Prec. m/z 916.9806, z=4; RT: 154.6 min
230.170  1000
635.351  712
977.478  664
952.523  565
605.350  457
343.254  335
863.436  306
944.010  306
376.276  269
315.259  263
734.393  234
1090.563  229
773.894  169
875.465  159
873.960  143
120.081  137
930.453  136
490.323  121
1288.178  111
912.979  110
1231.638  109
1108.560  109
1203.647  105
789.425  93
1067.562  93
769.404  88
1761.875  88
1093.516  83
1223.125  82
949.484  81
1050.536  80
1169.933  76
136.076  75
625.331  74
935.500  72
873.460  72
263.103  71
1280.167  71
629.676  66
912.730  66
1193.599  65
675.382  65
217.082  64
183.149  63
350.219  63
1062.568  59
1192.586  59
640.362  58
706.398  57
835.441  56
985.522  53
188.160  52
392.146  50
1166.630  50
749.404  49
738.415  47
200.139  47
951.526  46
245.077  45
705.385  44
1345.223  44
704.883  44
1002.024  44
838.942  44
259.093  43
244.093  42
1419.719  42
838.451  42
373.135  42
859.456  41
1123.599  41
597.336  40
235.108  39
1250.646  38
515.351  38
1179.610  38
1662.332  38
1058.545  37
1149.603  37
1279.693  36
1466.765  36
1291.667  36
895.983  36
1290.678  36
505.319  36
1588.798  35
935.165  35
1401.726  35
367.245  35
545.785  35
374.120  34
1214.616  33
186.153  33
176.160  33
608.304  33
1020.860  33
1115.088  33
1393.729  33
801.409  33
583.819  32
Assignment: (tmt)-IFDEENILSELNDPLREEIVNFNC(cam)RK(tmt)
Match confidence: 99%
Other candidates: none
Monoisotopic mass: 3663.8972 Da
Matched intensity: 78%
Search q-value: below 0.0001
Source protein: Potassium/sodium hyperpolarization-activated cyclic nucleotide-gated channel 1 (Hcn1, O88704)
Residues: 432-457
Neutral mass: 3663.893 Da
Order not shown by the fragments: L11-D13, P14-R16, N21-R25
Matched peaks: 230.170: intact tag; 635.351: y13+++; 977.478: b6; 952.523: y13++; 605.350: b3; 343.254: b1; 863.436: b5; 944.010: y13-NH3++; 376.276: y1; 315.259: a1; 734.393: b4; 1090.563: b7; 120.081: imm(F); 490.323: b2; 1288.178: y19++; 912.979: precursor-NH3++++ iso1; 1231.638: y18++; 1203.647: b8; 789.425: y4-NH3; 1067.562: y6; 769.404: y10++; 1761.875: b13; 1223.125: y18-NH3++; 949.484: a6; 1050.536: y6-NH3; 625.331: int PLREE; 263.103: int FD; 912.730: precursor-NH3++++; 1193.599: b18++; 675.382: y3-NH3; 217.082: int SE; 1062.568: a7; 640.362: y8++; 706.398: a4; 835.441: a5; 392.146: int FDE; 1166.630: y7; 749.404: y16+++; 738.415: int PLREEI; 245.077: int DE; 705.385: y9++ iso1; 704.883: y9++; 838.942: y11-NH3++; 259.093: int EE; 244.093: int EN; 1419.719: b10; 838.451: y11-H2O++; 373.135: int EEN; 1123.599: y16++; 235.108: int FD-CO; 515.351: y2-NH3; 1179.610: y17-NH3++; 1058.545: y15-NH3++; 1149.603: y7-NH3; 1290.678: b9; 367.245: int PLR; 374.120: int DEE; 1020.860: y23+++; 1115.088: y16-NH3++; 583.819: y7++

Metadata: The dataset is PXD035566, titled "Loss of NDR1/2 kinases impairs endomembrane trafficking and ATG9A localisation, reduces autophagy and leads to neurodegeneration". Organism(s): Mus musculus. Conditions of this sample: strain: C57BL/6J background; material: hippocampus; time: postnatal day 20; extract: total proteome (phospho-enrichment flow-through), high-pH reversed-phase fraction; tmt mix: 5 control and 5 Ndr1/2 double knockout hippocampi; fraction: high-pH fraction 4. The digestion used trypsin. Mass spectrometer: Orbitrap Eclipse. Fragmentation method: HCD.